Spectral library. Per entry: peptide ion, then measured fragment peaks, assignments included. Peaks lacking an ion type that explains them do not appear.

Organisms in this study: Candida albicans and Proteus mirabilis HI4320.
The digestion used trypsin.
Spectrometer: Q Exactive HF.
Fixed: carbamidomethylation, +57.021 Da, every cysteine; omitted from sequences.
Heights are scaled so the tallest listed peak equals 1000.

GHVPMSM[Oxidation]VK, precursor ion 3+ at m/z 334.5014
129.102[812] = y1-18;
130.087[515] = y1-17;
147.113[742] = y1;
167.093[197] = a2;
195.087[1000] = b2;
246.180[335] = y2;
276.145[235] = b3-18;
294.155[570] = b3;
391.213[182] = b4;
416.249[214] = y4-64;
480.249[166] = y4
How sure: fairly confident

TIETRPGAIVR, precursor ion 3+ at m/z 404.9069
158.093[203] = y1-17;
175.119[885] = y1;
187.144[1000] = a2;
215.138[77] = b2;
226.119[55] = int(PGA);
306.695[45] = y6(2+);
339.201[44] = int(PGAI);
435.270[63] = y8(2+);
499.788[102] = y9(2+);
515.330[104] = y5;
612.387[409] = y6
How sure: confident

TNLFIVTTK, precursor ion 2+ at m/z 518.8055
120.081[704] = immonium F;
129.102[516] = y1-18;
130.087[356] = y1-17;
147.113[502] = y1;
183.113[154] = int(VT-18);
185.166[143] = int(IV-28);
188.103[165] = a2;
199.072[175] = b2-17;
201.123[173] = int(VT);
213.159[176] = int(IV);
216.098[1000] = b2;
230.148[112] = y2-18;
233.165[440] = int(LF-28);
248.162[368] = y2;
261.160[711] = int(LF);
329.181[108] = b3;
331.197[90] = y3-18;
349.208[761] = y3;
374.243[167] = int(LFI);
375.203[161] = int(NLF);
430.267[76] = y4-18;
448.278[426] = y4;
561.359[299] = y5;
708.428[269] = y6
How sure: confident

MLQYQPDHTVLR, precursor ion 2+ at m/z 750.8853
136.075[310] = immonium Y;
158.092[79] = y1-17;
175.119[450] = y1;
201.124[72] = int(TV);
217.137[777] = a2;
239.113[121] = int(HT);
242.149[297] = int(LQ);
245.132[248] = b2;
264.134[130] = int(QY-28);
288.203[122] = y2;
292.128[190] = int(QY);
338.183[119] = int(HTV);
373.190[458] = b3;
488.320[148] = y4;
625.378[821] = y5;
740.408[71] = y6;
837.456[1000] = y7;
948.487[151] = y8-17;
965.508[248] = y8;
1128.575[259] = y9;
1256.638[83] = y10
How sure: confident